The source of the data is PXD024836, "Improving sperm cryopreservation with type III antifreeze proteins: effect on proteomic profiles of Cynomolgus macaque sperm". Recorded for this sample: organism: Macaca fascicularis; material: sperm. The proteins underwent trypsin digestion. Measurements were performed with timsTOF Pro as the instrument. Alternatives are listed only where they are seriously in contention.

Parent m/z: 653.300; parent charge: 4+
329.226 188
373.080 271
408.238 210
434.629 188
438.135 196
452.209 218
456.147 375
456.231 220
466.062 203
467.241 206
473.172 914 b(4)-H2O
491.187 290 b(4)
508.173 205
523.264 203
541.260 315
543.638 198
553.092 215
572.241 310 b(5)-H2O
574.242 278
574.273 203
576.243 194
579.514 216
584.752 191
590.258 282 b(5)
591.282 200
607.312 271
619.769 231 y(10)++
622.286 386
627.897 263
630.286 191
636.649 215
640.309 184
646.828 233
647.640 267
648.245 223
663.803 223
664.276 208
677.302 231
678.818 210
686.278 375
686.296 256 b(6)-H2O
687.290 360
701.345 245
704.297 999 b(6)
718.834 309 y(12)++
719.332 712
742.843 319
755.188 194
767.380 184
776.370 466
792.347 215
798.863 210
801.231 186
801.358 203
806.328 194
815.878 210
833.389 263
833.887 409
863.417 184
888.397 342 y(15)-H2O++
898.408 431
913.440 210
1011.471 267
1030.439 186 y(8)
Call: QC(cam)TTVNLEDLVVAHHEM(ox)GHIQY - 0.65; or anything else - 0.35